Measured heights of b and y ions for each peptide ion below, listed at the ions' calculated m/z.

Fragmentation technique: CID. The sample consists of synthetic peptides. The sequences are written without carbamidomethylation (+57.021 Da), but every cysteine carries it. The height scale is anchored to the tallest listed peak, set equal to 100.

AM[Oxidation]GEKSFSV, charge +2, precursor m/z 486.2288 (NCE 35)
205.118 22 y2
219.080 14 b2
276.101 2 b3
284.160 1 y5^2+
352.187 2 y3
377.193 2 y7^2+
384.173 1 b7^2+
405.144 14 b4
427.689 31 b8^2+
439.219 3 y4
450.710 17 y8^2+
533.239 3 b5
567.314 7 y5
620.271 4 b6
696.356 5 y6
753.378 100 y7
767.339 37 b7
854.371 28 b8
900.413 1 y8

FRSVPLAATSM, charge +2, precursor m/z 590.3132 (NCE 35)
237.090 60 y2
294.169 1 b5^2+
304.177 3 b2
338.138 37 y3
386.229 2 b7^2+
391.209 11 b3
409.175 21 y4
421.748 22 b8^2+
472.272 62 b9^2+
480.212 21 y5
490.277 94 b4
515.788 64 b10^2+
516.779 3 y10^2+
690.349 84 y7
700.414 38 b6
771.451 65 b7
789.417 1 y8
842.488 100 b8
876.450 3 y9
943.536 98 b9
1030.568 19 b10
1032.551 1 y10

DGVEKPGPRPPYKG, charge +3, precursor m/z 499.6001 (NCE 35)
173.056 2 b2
184.102 1 y3^2+
204.134 3 y2
265.134 1 b5^2+
272.124 3 b3
281.155 1 y5^2+
342.172 1 b7^2+
359.206 1 y6^2+
367.198 1 y3
390.698 1 b8^2+
401.167 6 b4
407.732 3 y7^2+
436.243 3 y8^2+
464.250 5 y4
468.749 9 b9^2+
484.769 23 y9^2+
517.275 1 b10^2+
529.262 2 b5
548.817 22 y10^2+
561.303 7 y5
565.801 3 b11^2+
613.338 25 y11^2+
647.333 100 b12^2+
662.872 8 y12^2+
683.336 2 b7
691.383 5 y13^2+
711.380 3 b13^2+
717.404 1 y6
780.389 1 b8
814.457 1 y7
871.478 1 y8
936.490 1 b9
968.531 4 y9
1033.542 1 b10
1130.595 1 b11